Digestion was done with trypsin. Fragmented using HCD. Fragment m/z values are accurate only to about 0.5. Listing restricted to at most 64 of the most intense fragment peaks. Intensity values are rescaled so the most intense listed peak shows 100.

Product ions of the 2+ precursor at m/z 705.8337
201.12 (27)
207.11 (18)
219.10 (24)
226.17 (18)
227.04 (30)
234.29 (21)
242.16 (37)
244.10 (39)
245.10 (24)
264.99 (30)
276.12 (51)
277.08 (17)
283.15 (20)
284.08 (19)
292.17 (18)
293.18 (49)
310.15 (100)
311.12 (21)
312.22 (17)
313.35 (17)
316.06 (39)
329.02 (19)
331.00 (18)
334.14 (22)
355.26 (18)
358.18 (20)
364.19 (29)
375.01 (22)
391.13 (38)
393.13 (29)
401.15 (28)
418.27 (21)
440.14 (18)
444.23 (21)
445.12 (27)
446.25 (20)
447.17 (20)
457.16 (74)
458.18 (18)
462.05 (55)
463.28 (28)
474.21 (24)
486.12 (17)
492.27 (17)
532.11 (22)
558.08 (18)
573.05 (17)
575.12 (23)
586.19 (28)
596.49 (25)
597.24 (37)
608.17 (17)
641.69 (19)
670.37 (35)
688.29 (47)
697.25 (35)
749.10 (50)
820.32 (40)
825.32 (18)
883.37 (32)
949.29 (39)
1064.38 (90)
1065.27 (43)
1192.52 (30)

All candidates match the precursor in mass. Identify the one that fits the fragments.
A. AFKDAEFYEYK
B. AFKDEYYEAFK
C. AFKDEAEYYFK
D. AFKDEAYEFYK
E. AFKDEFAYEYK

Pick D, AFKDEAYEFYK. Matched b and y ion counts: 11 for A, 9 for B, 11 for C, 14 for D and 9 for E.

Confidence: 0.99
Peak assignments:
ion	m/z
y2	310.15
y3	457.16
y4	586.19
y5	749.10
y5++	375.01
y6	820.32
y7	949.29
y8	1064.38
y9	1192.52
y9++	597.24
y10++	670.37
b2	219.10
b4	462.05
b7	825.32
y2-H2O	292.17
y3-NH3	440.14
b2-H2O	201.12
b4-H2O	444.23
b4-NH3	445.12
y3 iso1	458.18
y8 iso1	1065.27